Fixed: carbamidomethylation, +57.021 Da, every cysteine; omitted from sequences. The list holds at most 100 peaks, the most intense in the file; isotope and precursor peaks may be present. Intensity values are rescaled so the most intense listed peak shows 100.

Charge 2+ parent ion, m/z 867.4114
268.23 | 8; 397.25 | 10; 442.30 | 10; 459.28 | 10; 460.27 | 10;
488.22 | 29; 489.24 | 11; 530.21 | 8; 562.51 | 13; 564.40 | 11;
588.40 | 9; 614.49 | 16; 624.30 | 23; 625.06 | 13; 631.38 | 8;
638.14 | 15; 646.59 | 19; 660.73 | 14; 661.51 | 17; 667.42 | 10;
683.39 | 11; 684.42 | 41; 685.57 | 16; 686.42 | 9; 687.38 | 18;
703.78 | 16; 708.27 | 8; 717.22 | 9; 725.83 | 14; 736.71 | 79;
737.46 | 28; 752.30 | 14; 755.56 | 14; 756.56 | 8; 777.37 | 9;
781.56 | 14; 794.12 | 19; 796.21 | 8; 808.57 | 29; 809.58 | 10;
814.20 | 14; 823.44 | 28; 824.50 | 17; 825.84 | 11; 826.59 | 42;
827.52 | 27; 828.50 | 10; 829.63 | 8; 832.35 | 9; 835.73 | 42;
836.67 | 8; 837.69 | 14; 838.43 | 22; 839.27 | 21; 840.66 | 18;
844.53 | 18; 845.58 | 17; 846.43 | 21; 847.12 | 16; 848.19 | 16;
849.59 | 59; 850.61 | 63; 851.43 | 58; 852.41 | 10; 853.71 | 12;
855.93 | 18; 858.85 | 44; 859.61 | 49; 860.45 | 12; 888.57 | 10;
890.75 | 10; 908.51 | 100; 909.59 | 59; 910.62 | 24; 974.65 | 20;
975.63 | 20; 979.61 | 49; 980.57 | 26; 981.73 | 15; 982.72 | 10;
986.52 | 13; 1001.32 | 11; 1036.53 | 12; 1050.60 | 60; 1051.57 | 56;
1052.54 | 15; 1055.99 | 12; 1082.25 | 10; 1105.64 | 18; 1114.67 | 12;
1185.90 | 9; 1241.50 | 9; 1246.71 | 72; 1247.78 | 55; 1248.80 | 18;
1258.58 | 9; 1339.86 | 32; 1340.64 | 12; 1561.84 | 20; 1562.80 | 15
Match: FDGPAPVAAPQSM[+15.9949]NSTK
Estimated probability: 0.99
Lower-ranked matches: none found
Mods: oxidation on M13
Bonds covered: 7 of 16
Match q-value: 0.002
Protein match: LysM domain-containing protein (Tb05.45E22.300, Q57Z45)
Residues the ladder does not order: G3-A5, P6-V7, P10-Q11, S12-K17
Annotation: b5 = 488.22, b5 13C = 489.24, y6 = 683.39, b7 = 684.42, b7 13C = 685.57, y15++ = 736.71, b8-H2O = 737.46, b8 = 755.56, b8 13C = 756.56, y16++ = 794.12, b9-H2O = 808.57, b9-H2O 13C = 809.58, b9 = 826.59, b9 13C = 827.52, parent-H2O++ = 858.85, y8 = 908.51, y8 13C = 909.59, y9 = 979.61, y9 13C = 980.57, y10 = 1050.60, y12 = 1246.71, y12 13C = 1247.78

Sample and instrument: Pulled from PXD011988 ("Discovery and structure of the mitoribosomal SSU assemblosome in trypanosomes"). Material from Trypanosoma brucei brucei TREU927 was analysed. Conditions of this sample: strain: TREU927; material: affinity-purified mitoribosomal small subunit assembly intermediate. Digest: trypsin. Mass spectrometer used: LTQ Orbitrap Elite. Fragment tolerance: 0.5 m/z.